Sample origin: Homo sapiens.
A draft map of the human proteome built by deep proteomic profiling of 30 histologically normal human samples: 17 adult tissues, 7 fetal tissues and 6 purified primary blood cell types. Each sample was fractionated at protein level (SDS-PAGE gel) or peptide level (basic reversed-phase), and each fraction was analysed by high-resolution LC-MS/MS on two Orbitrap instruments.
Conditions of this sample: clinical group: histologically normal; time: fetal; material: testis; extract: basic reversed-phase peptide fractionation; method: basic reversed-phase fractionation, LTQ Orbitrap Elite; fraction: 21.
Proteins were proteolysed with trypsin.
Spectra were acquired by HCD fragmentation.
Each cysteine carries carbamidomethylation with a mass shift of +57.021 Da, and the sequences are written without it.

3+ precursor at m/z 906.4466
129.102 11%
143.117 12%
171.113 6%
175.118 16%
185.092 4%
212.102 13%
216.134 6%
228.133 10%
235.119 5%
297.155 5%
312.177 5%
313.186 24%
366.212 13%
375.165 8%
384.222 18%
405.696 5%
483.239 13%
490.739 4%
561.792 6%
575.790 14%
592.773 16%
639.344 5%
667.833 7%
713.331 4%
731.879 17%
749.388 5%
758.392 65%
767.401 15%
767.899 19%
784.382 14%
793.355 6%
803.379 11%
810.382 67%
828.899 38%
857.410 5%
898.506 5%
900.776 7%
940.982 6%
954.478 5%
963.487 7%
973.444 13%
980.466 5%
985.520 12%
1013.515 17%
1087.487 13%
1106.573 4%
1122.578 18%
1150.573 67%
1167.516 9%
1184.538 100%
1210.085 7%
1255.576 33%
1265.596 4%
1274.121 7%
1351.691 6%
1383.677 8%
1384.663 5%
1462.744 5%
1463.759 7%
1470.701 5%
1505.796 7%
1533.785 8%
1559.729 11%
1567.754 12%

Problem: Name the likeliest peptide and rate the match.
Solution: GLGACTSRPIHPSKAPNYPTEGNHR (99%)

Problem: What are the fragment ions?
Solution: 143.12 a2, 171.11 b2, 175.12 y1, 185.09 int. PS, 212.10 int. PN, 216.13 int. SK, 228.13 b3, 235.12 int. HP, 312.18 y2, 313.19 int. PSK, 375.17 int. PNY, 384.22 int. PSKA, 405.70 y7 2+, 483.24 y4, 575.79 b11 2+, 592.77 y10 2+, 667.83 b13 2+, 713.33 y6, 731.88 b14 2+, 758.39 b15-H2O 2+, 767.40 b15 2+, 767.90 b15 2+ isotope, 784.38 y14 2+, 793.36 y7-NH3, 803.38 b8, 810.38 y7, 900.78 parent-NH3 3+, 954.48 b18 2+, 973.44 y8, 985.52 a10, 1013.52 b10, 1087.49 y9, 1122.58 a11, 1150.57 b11, 1167.52 y10-NH3, 1184.54 y10, 1210.09 y21 2+, 1255.58 y11, 1265.60 y23-NH3 2+, 1274.12 y23 2+, 1383.68 y12, 1462.74 b14, 1463.76 b14 isotope, 1470.70 y13, 1505.80 a15, 1533.79 b15, 1567.75 y14

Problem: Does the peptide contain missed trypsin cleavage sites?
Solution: Uncut after K14; total 1.

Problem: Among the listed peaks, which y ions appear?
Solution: y1, y2, y4, y6, y7, y8, y9, y10, y11, y12, y13, y14, y21 and y23.

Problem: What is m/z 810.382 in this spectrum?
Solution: What appears at m/z 810.382 is y7, namely the last 7 residues (PTEGNHR), charge 1+.

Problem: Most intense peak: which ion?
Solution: m/z 1184.538: y10, the last 10 residues (PNYPTEGNHR), charge 1+.